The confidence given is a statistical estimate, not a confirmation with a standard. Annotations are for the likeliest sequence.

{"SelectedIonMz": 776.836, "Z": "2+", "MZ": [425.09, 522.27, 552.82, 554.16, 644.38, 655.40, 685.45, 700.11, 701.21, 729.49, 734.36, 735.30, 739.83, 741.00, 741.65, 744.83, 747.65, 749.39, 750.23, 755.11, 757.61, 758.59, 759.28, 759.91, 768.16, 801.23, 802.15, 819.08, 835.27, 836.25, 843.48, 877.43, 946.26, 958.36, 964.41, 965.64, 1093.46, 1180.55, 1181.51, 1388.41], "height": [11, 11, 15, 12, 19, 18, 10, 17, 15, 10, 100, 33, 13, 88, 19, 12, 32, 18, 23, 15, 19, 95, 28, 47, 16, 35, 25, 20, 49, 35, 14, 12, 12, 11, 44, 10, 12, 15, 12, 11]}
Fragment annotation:
522.27  y4
655.40  y11^2
700.11  b6-H2O
734.36  y6
735.30  y6 M+1
801.23  b7-H2O
819.08  b7
835.27  y7
964.41  y8
1093.46  y9
1180.55  y10
1181.51  y10 M+1
1388.41  b12-H2O
Call: ENESEETPDFEVK
Posterior probability: 99%
PTMs: none
Formula: C65H97N15O29
Bond coverage: 7 of 12
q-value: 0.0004
From protein: Uncharacterized protein (KP509_24G020900, A0A8T2RT30)
Organism: Ceratopteris richardii

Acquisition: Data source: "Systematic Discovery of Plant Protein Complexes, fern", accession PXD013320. The sample was prepared from Ceratopteris richardii. Conditions of this sample: run type: fraction series; material: frond extract; extract: native extract, size exclusion chromatography. Digestion: trypsin. Acquired on Orbitrap Fusion. Low-resolution MS/MS; allow 0.5 m/z on fragment masses.